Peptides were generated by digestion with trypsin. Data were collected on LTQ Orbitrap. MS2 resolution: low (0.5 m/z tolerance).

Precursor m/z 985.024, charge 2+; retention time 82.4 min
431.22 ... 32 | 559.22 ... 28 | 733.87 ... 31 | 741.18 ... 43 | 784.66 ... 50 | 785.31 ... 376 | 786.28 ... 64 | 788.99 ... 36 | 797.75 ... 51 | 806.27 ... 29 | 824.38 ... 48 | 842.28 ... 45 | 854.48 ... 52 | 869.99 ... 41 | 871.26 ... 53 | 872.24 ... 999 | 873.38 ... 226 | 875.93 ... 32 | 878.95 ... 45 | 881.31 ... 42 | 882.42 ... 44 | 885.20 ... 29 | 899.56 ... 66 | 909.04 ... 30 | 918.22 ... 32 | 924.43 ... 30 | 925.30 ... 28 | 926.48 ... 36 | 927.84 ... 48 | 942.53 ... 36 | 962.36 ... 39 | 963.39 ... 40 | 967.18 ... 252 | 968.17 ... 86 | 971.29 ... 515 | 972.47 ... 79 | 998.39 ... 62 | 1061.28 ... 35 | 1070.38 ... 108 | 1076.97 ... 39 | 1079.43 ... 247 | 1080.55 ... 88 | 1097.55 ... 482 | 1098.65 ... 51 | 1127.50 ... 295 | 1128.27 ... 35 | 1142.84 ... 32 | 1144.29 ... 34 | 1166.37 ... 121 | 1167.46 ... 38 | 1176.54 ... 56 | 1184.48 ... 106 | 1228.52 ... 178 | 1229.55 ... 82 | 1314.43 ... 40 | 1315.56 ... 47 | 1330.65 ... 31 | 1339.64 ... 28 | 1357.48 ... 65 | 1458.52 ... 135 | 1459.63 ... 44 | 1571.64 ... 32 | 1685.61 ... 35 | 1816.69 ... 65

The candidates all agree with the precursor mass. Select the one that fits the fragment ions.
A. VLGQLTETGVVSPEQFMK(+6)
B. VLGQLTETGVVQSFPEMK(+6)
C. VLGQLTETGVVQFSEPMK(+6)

A
Totals of matched b and y ions: 20 for A, 18 for B and 18 for C.

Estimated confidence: 0.99
Peak identities:
* 431.22 = y3
* 559.22 = y4
* 741.18 = b7
* 785.31 = y6
* 824.38 = b8-H2O
* 842.28 = b8
* 872.24 = y7
* 873.38 = y7 isotope
* 878.95 = y16++
* 881.31 = b9-H2O
* 882.42 = b9-NH3
* 971.29 = y8
* 972.47 = y8 isotope
* 998.39 = b10
* 1070.38 = y9
* 1079.43 = b11-H2O
* 1080.55 = b11-H2O isotope
* 1097.55 = b11
* 1098.65 = b11 isotope
* 1127.50 = y10
* 1166.37 = b12-H2O
* 1184.48 = b12
* 1228.52 = y11
* 1229.55 = y11 isotope
* 1339.64 = y12-H2O
* 1357.48 = y12
* 1458.52 = y13
* 1459.63 = y13 isotope
* 1571.64 = y14
* 1685.61 = b16
* 1816.69 = b17